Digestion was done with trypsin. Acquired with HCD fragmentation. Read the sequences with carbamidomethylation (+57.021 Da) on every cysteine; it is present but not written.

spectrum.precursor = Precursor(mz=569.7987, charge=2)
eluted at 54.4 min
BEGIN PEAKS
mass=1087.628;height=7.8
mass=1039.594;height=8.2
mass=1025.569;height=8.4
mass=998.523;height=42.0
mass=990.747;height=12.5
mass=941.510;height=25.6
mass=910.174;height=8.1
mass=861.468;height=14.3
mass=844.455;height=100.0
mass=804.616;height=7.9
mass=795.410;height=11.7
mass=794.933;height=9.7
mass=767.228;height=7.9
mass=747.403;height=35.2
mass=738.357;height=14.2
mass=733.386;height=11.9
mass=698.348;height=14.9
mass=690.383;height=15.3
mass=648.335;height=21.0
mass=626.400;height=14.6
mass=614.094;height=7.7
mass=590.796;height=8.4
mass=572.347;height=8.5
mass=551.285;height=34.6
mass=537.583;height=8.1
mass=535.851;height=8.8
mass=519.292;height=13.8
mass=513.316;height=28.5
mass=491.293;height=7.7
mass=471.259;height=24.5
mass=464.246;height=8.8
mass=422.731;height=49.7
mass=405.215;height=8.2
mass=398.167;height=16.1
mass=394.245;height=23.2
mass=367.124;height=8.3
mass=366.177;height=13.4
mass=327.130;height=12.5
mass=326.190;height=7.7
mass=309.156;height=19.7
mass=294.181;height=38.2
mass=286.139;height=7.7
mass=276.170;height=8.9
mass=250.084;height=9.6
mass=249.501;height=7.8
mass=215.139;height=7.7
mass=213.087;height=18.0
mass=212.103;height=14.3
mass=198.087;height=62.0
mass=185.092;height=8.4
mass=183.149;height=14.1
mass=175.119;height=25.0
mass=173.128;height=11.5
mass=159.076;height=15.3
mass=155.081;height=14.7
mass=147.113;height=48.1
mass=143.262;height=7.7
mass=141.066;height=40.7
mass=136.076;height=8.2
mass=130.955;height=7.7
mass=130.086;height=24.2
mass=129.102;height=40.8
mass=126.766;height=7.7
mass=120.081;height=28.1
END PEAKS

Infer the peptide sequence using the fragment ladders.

Precursor m/z = 569.7987, charge = 2+, neutral mass = 1137.583 Da.

y series, C-terminal end first, starting from the mass of water plus a proton (19.018):
y1 147.113: +128.095 = K
y2 294.181: +147.068 = F
y? 690.383: +396.202 = an unread stretch
y? 747.403: +57.020 = G
y? 844.455: +97.052 = P
y? 941.510: +97.055 = P
y? 998.523: +57.013 = G
Last y ion to whole peptide (MH+): 140.07 = P with the terminal +43.01

b ladder as read from the N-terminus, with a proton (1.007) as the base:
b1 141.066: +140.059 = P with the terminal +43.01
b2 198.087: +57.021 = G

So far the sequence reads [Carbamyl]-PGPPG[396.202]FK, with masses in place of the unread parts.

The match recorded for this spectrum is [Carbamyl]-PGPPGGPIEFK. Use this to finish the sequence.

- GPIE: calculated 396.201, observed 396.202
Peptide mass: 1137.582 Da (calculated).

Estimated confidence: very high
Peaks accounted for: 147.113 = y1 | 294.181 = y2 | 690.383 = y6 | 747.403 = y7 | 844.455 = y8 | 422.731 = y8^2+ | 941.510 = y9 | 471.259 = y9^2+ | 998.523 = y10 | 141.066 = b1 | 198.087 = b2 | 129.102 = y1-H2O | 130.086 = y1-NH3 | 276.170 = y2-H2O | 405.215 = y3-H2O | 155.081 = int GP | 212.103 = int PGG | 309.156 = int GPPG | 519.292 = int PPGGPI | 551.285 = int PGGPIE | 120.081 = Imm-F